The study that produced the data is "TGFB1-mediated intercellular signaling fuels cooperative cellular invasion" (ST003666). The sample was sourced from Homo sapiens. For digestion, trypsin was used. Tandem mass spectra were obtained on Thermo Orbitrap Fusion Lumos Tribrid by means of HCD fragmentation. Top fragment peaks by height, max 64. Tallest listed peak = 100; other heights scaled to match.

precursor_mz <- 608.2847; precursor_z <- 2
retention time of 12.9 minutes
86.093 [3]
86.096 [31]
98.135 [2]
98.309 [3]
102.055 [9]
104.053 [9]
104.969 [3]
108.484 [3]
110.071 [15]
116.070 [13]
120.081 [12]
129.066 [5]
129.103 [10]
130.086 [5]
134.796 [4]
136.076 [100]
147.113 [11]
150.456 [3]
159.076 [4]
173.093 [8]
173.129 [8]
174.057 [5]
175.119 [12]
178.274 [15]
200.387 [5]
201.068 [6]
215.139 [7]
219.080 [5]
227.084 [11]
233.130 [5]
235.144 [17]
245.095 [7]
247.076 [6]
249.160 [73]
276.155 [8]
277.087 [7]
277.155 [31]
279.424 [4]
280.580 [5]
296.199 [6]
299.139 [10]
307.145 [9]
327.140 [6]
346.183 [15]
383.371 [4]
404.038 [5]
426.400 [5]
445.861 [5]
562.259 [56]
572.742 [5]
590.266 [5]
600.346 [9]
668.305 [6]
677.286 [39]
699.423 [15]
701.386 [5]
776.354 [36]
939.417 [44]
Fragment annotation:
86.096 → immonium L/I
102.055 → immonium E
136.076 → immonium Y
175.119 → y(1)
249.160 → a(2)
277.155 → b(2)
346.183 → y(3)
562.259 → y(5)
677.286 → y(6)
776.354 → y(7)
939.417 → y(8)
Peptide candidates:
- LYYVDSEGNR (secure)
Error: -1.6 ppm
Cleavages seen: 6 of 9
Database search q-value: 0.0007
Observed mass: 1214.555 Da
Specificity: one end was not made by the enzyme
Residues the ladder does not order: L1-Y2, S6-E7, G8-N9